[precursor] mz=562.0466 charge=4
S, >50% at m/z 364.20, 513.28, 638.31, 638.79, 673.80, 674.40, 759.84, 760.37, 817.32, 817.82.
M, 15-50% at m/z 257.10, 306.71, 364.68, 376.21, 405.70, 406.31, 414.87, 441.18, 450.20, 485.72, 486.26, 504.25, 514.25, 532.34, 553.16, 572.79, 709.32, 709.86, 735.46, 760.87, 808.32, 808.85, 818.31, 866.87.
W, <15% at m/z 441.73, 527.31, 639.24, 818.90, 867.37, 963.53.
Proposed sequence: (+304.21)-AHVDTAAPDRGDGYGVALR
Conf.: confident
Modifications: a TMTpro tag on the N-terminus
Molecular formula: C90[13C]7H154N28[15N]2O31
Share of listed intensity explained: 53%
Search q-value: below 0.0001
Species: Streptomyces formicae
Precursor neutral mass: 2244.157 Da
Order not fixed by the main ion series: P8-D9, R10-D12, G13-R19
Fragment ions: 817.82 is y16++ | 513.28 is b2 | 364.20 is b4++ | 638.31 is y12++ | 759.84 is y15++ | 673.80 is y13++ | 709.32 is y14++ | 257.10 is b2++ | 485.72 is b7++ | 414.87 is b5++ | 376.21 is b1 | 306.71 is b3++ | 514.25 is b2 M+1 | 866.87 is y17++ | 735.46 is y7 | 532.34 is y10++

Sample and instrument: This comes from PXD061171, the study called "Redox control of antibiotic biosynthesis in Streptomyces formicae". Sample organism: Streptomyces formicae. The sample: material: whole-cell biomass; medium: SFM agar; time: 5 days growth. Proteins were subjected to digestion with trypsin. The mass spectrometer used was Orbitrap Eclipse, with CID as the fragmentation method. Low-resolution MS/MS; allow 0.5 m/z on fragment masses.